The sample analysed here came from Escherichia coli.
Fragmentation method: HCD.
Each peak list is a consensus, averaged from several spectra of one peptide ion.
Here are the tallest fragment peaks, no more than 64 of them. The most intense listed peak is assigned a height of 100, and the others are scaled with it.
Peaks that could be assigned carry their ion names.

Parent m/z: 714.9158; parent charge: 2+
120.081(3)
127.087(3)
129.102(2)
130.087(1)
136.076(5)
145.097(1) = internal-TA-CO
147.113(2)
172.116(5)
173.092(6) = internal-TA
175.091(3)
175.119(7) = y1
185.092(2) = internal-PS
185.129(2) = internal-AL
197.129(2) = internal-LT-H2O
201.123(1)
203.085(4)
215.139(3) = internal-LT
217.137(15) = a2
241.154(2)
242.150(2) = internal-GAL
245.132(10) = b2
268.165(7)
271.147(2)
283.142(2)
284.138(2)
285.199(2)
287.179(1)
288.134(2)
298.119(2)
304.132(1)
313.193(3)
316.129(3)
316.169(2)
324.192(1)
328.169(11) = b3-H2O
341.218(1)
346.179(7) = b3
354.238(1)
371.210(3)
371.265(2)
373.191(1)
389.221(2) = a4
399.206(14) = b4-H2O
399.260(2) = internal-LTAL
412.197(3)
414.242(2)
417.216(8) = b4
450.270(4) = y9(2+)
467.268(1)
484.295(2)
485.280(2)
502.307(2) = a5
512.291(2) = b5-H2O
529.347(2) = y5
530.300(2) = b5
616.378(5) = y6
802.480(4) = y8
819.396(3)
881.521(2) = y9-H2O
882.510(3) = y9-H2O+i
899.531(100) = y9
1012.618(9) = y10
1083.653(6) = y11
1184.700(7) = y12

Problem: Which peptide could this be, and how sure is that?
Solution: MLTALPSVSGALLR 0.99

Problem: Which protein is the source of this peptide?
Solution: Nitrate/nitrite antiporter NarK (narK, P10903), residues 76 to 89.

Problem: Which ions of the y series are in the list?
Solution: y1, y5, y6, y8, y9, y10, y11 and y12.